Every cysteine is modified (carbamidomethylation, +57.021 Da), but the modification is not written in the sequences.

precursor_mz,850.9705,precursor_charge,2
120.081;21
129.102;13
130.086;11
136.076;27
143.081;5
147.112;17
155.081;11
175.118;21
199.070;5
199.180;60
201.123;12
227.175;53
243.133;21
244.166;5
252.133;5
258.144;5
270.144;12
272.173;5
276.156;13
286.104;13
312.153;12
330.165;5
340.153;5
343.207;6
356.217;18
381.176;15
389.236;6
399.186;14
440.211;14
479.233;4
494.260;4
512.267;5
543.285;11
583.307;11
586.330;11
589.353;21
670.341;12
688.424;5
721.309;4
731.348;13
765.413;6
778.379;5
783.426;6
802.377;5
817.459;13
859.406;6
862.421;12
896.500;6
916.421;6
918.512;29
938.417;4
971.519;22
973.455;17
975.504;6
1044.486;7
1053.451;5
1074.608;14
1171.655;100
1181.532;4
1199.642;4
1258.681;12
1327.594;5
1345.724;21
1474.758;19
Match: ILESSPGVTEVSIIEK
P(correct): 0.99
Lower-ranked matches: -
Precursor error: +1.2 ppm | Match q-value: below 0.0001 | Taxon: Mus musculus | Observed mass: 1699.926 Da | Residues whose order the peaks leave open: G7-V8, S12-I13
Matched peaks:
120.081;21 "unknown"
129.102;13 "y1-18"
130.086;11 "y1-17"
136.076;27 "unknown"
143.081;5 "unknown"
147.112;17 "y1"
155.081;11 "int PG"
175.118;21 "unknown"
199.070;5 "unknown"
199.180;60 "a2"
201.123;12 "int VT"
227.175;53 "b2"
243.133;21 "int LE"
244.166;5 "unknown"
252.133;5 "unknown"
258.144;5 "y2-18"
270.144;12 "unknown"
272.173;5 "unknown"
276.156;13 "y2"
286.104;13 "unknown"
312.153;12 "int LES-18"
330.165;5 "int LES"
340.153;5 "unknown"
343.207;6 "unknown"
356.217;18 "b3"
381.176;15 "unknown"
389.236;6 "y3"
399.186;14 "unknown"
440.211;14 "unknown"
479.233;4 "unknown"
494.260;4 "unknown"
512.267;5 "b5-18"
543.285;11 "unknown"
583.307;11 "int PGVTEV"
586.330;11 "y11^2"
589.353;21 "y5"
670.341;12 "unknown"
688.424;5 "y6"
721.309;4 "unknown"
731.348;13 "unknown"
765.413;6 "b8-18"
778.379;5 "unknown"
783.426;6 "b8"
802.377;5 "unknown"
817.459;13 "y7"
859.406;6 "unknown"
862.421;12 "unknown"
896.500;6 "unknown"
916.421;6 "unknown"
918.512;29 "y8"
938.417;4 "unknown"
971.519;22 "unknown"
973.455;17 "unknown"
975.504;6 "unknown"
1044.486;7 "unknown"
1053.451;5 "unknown"
1074.608;14 "y10"
1171.655;100 "y11"
1181.532;4 "unknown"
1199.642;4 "unknown"
1258.681;12 "y12"
1327.594;5 "unknown"
1345.724;21 "y13"
1474.758;19 "y14"

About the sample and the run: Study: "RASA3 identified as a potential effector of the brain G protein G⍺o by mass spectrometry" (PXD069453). Material from Mus musculus was analysed. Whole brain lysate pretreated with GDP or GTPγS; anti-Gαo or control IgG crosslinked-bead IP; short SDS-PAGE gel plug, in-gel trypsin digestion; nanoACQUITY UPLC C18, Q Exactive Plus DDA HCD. Sample details: material: whole brain lysate immunoprecipitate; treatment: anti-Gαo IP, GTPγS; dose: 100 µM nucleotide; extract: gel plug in-gel tryptic digest. The peptides come from proteins digested with trypsin. Run on Q Exactive Plus, fragmented with HCD.